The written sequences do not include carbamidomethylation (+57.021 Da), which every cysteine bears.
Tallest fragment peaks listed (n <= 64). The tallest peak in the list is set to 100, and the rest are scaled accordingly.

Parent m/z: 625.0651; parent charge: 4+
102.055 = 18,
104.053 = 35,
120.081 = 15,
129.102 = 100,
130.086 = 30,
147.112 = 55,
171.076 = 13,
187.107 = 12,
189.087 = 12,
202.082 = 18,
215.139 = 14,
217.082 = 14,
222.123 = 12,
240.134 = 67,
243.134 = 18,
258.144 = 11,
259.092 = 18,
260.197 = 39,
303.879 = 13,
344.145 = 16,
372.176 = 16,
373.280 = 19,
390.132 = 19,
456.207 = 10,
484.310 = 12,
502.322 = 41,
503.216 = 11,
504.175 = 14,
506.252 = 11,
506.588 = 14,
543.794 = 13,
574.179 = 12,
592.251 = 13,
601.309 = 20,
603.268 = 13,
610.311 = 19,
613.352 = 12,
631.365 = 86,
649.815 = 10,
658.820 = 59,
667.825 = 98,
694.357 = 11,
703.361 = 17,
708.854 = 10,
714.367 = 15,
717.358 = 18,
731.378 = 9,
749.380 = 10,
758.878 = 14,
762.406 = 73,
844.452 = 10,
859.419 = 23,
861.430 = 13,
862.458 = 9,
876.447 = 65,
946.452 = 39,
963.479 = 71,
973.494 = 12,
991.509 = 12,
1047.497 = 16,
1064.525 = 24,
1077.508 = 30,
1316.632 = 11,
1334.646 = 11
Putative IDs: {"EKSEFKLELDDVTSNMEQ[Deamidated]IIK": "99%"}
Bond coverage: 15 of 20
Residues the ladder does not order: E1-K2, S3-K6, L9-D10
Annotated peaks: y1 at 147.112 | y2 at 260.197 | y3 at 373.280 | y4 at 502.322 | y5 at 631.365 | y6 at 762.406 | y7 at 876.447 | y8 at 963.479 | y9 at 1064.525 | b2 at 258.144 | b6 at 749.380 | b7 at 862.458 | b8 at 991.509 | b10++ at 610.311 | b11 at 1334.646 | b11++ at 667.825 | b12++ at 717.358 | y1-H2O at 129.102 | y1-NH3 at 130.086 | y4-H2O at 484.310 | y5-H2O at 613.352 | y7-NH3 at 859.419 | y8-NH3 at 946.452 | y9-NH3 at 1047.497 | b2-H2O at 240.134 | b4-H2O at 456.207 | b7-H2O at 844.452 | b8-H2O at 973.494 | b9-H2O++ at 543.794 | b10-H2O++ at 601.309 | b11-H2O at 1316.632 | b11-H2O++ at 658.820 | b13-H2O++ at 758.878 | a1 at 102.055 | internal TS-H2O at 171.076 | internal TS at 189.087 | internal SN at 202.082 | internal LE-CO at 215.139 | internal SE at 217.082 | internal LE at 243.134 | internal EQ[Deamidated] at 259.092 | internal LDD at 344.145 | internal EQ[Deamidated]I at 372.176 | internal MEQ[Deamidated] at 390.132 | internal MEQ[Deamidated]I at 503.216 | internal NMEQ[Deamidated] at 504.175 | imm(M) at 104.053 | imm(F) at 120.081

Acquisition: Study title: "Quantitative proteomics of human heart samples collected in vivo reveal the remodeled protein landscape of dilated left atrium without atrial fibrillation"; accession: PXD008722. The sample is from Homo sapiens. Recorded for this sample: material: right atrium biopsy; clinical group: mitral valve regurgitation; fraction: 2. Protease used: trypsin. Recorded with HCD fragmentation (instrument: Q Exactive).